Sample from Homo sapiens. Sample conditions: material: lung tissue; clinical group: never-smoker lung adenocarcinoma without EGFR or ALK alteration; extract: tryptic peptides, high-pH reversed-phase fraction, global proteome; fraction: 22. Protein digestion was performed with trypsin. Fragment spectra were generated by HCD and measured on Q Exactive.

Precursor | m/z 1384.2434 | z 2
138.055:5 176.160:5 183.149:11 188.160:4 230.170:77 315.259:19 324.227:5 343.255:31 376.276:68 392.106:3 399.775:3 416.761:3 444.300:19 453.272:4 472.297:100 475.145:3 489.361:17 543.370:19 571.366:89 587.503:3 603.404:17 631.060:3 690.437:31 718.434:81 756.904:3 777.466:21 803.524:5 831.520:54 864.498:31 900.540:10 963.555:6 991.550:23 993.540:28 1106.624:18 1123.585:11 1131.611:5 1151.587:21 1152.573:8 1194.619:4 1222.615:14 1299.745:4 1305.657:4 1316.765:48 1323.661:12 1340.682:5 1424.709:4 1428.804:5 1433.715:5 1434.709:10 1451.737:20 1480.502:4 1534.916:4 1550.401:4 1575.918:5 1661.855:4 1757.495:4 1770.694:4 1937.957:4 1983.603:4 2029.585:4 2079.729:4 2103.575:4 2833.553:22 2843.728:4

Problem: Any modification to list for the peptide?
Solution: Yes, as follows: a TMT 6/10/11-plex tag on the N-terminus, carbamidomethylation on C6, carbamidomethylation on C7 and a TMT 6/10/11-plex tag on K20.

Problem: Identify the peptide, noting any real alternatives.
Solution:
1. [+229.1629]-LEVFLC[+57.0215]C[+57.0215]ATQPIIESSSNIK[+229.1629] [99%]

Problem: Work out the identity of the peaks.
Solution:
* 230.170 = cleaved tag
* 315.259 = a1
* 324.227 = int(PII)
* 343.255 = b1
* 376.276 = y1
* 392.106 = int(C[+57.0215]C[+57.0215]A)
* 444.300 = a2
* 453.272 = int(PIIE)
* 472.297 = b2
* 489.361 = y2
* 543.370 = a3
* 571.366 = b3
* 603.404 = y3
* 690.437 = y4
* 718.434 = b4
* 777.466 = y5
* 803.524 = a5
* 831.520 = b5
* 864.498 = y6
* 963.555 = a6
* 991.550 = b6
* 993.540 = y7
* 1106.624 = y8
* 1123.585 = a7
* 1151.587 = b7
* 1194.619 = a8
* 1222.615 = b8
* 1299.745 = y10-NH3
* 1305.657 = b9-H2O
* 1316.765 = y10
* 1323.661 = b9
* 1433.715 = b10-H2O
* 1434.709 = b10-NH3
* 1451.737 = b10
* 1661.855 = b12

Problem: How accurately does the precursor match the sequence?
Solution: Using the theoretical m/z of 1384.2424, one obtains an error of +0.8 ppm.

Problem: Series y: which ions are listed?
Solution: y1, y2, y3, y4, y5, y6, y7, y8 and y10.